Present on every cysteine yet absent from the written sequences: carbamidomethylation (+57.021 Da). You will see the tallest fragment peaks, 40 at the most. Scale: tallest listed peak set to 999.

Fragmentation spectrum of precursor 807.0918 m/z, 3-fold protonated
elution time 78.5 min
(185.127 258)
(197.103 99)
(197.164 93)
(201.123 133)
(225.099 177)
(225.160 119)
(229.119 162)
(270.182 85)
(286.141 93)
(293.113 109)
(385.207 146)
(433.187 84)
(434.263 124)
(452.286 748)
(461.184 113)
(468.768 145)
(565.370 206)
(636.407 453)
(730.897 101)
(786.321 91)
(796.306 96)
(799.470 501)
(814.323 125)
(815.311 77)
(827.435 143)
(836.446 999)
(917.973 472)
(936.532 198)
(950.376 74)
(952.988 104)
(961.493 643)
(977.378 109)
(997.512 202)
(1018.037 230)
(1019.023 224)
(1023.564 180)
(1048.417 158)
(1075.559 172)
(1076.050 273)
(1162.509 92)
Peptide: GVLDLSYGPGPSLR(+10)PQNVTSWR(+10)
P(correct): 0.90
Chemical formula: C95[13C]12H167N23[15N]8O32
Theoretical neutral mass: 2418.2559 Da
Explained intensity: 45%
Cleavages seen: 8 of 21
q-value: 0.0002
Source protein: Protein PRRC2B (PRRC2B, Q5JSZ5)
Organism: Homo sapiens
Order not shown by the fragments: G1-L3, G8-G10, P11-R14, P15-W21
Fragment assignments: 185.127 is y1, 201.123 is internal LS, 229.119 is internal LD, 270.182 is b3, 385.207 is b4, 730.897 is y12^2, 827.435 is y15-H2O^2, 836.446 is y15^2, 917.973 is y16^2, 952.988 is y17-NH3^2, 961.493 is y17^2, 997.512 is y8, 1018.037 is y18^2, 1075.559 is y19^2

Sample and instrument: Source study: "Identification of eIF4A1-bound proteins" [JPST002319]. Sample from Homo sapiens. Sample details: strain: HEK293; material: cells; extract: streptavidin pulldown; silac mix: light naive cells vs heavy SBP-tagged eIF4A1-expressing cells. The sample was digested using trypsin. The instrument used was Q Exactive.